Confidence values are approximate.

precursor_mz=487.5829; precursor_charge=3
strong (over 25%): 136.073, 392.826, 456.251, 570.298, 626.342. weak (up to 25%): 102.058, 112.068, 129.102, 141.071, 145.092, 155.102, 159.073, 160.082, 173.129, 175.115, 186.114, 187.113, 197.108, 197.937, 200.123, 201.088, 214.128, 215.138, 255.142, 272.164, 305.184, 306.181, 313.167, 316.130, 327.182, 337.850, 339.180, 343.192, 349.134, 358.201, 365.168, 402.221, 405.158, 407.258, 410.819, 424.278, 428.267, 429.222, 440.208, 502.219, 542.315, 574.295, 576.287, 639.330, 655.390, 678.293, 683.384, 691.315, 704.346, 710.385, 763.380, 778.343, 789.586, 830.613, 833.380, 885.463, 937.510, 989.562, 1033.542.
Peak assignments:
  305.184 y3
  576.287 y6
  691.315 y7
  778.343 y8
  214.128 b2
  456.251 b4
  570.298 b5
  683.384 b6
  129.102 y1-H2O
  358.201 y4-H2O
  155.102 b3-H2O(2+)
Proposed peptide: GRLENLSDAEATGK (very strong)
PTMs: none
Elemental formula: C59H101N19O24
Calculated mass: 1459.7267 Da
Precursor error: +0.1 ppm
Explained intensity: 27%
Bond coverage: 7 of 13
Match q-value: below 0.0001
Protein: Nucleoside-diphosphate-sugar epimerases (Cgl0323, Q8NTI4)
Location: 36-49
Order taken from the database: G1-R2, L3-E4, A9-A11, T12-K14

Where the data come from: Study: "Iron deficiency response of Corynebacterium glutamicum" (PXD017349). Sample origin: Corynebacterium glutamicum ATCC 13032. The sample: strain: ATCC 13032; genotype: wild type; material: cells; medium: glucose minimal medium; time: late exponential phase; treatment: regular iron; dose: 36 µM iron. Proteins were digested with trypsin. MS instrument: TripleTOF 6600.